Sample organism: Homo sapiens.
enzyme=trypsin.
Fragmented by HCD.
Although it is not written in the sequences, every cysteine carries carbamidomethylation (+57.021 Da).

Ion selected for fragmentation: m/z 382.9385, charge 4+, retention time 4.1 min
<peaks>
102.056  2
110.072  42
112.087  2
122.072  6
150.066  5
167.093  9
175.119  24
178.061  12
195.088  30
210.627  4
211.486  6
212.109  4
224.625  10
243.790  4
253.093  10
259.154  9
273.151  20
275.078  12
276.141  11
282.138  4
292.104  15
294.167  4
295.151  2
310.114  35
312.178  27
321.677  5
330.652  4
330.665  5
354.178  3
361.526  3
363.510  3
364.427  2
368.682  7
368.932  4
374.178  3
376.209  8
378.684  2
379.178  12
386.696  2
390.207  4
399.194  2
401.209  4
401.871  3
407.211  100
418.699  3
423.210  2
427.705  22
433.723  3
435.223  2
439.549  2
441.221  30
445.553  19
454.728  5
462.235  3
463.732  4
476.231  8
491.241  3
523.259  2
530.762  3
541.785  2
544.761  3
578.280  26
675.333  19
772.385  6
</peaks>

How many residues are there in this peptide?
Number of residues: 13.

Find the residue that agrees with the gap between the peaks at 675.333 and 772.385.
A difference of 97.052 is observed; it matches proline (P), residue mass 97.053.

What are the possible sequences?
{"GHDHRGPPPHEHR": 0.99}

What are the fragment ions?
102.056 [imm E] | 110.072 [imm H] | 112.087 [imm R-NH3] | 167.093 [a2] | 175.119 [y1] | 195.088 [b2] | 212.109 [y3-H2O^2+] | 253.093 [HD internal] | 292.104 [b3-H2O] | 294.167 [y2-H2O] | 295.151 [y2-NH3] | 310.114 [b3] | 312.178 [y2] | 330.652 [b6^2+] | 361.526 [y9^3+] | 363.510 [b10^3+] | 368.682 [y12^4+] | 368.932 [y12^4+ isotope] | 378.684 [prec-NH3^4+] | 379.178 [b7^2+] | 386.696 [y6^2+] | 407.211 [y10^3+] | 418.699 [b8-H2O^2+] | 423.210 [y3-H2O] | 427.705 [b8^2+] | 435.223 [y7^2+] | 441.221 [y3] | 445.553 [y11^3+] | 454.728 [y8-H2O^2+] | 463.732 [y8^2+] | 476.231 [b9^2+] | 491.241 [y12^3+] | 541.785 [y9^2+] | 544.761 [b10^2+] | 578.280 [y4] | 675.333 [y5] | 772.385 [y6]